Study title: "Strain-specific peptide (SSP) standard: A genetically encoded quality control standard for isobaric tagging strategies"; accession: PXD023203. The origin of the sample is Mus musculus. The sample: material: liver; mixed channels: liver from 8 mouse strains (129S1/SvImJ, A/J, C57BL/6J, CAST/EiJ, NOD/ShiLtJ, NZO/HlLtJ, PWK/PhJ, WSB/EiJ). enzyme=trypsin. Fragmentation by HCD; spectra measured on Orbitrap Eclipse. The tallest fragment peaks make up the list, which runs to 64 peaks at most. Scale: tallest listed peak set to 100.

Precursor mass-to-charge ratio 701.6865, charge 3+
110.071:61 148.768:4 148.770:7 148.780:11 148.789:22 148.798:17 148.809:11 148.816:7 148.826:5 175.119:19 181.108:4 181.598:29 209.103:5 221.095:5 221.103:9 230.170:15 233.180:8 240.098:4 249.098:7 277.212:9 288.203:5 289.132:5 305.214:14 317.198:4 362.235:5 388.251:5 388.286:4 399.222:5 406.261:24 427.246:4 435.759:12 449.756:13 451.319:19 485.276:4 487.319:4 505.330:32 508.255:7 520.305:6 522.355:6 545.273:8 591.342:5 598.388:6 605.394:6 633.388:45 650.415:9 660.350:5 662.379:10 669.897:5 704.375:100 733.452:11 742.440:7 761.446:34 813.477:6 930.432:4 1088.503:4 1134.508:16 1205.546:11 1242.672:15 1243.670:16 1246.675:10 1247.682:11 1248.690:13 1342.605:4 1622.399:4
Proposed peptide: [TMTpro]-TVQQHAGET[Formyl]DPVTTMR (very likely, 85%)
Formula: C81[13C]7H144N24[15N]2O31S; Monoisotopic mass: 2102.0387 Da; Mass error: -0.5 ppm; Cleavages seen: 9 of 15; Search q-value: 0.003; Measured neutral mass: 2102.038 Da
Explained peaks:
110.071	imm. H
175.119	y1
181.108	HA-CO internal
209.103	HA internal
289.132	y2-NH3
305.214	whole tag
399.222	PVTT internal
406.261	b1
449.756	b5^2
485.276	b6^2
487.319	b2-H2O
505.330	b2
508.255	y4
605.394	a3
633.388	b3
704.375	y6
733.452	a4
761.446	b4
930.432	y8-H2O
1134.508	y10
1205.546	y11
1342.605	y12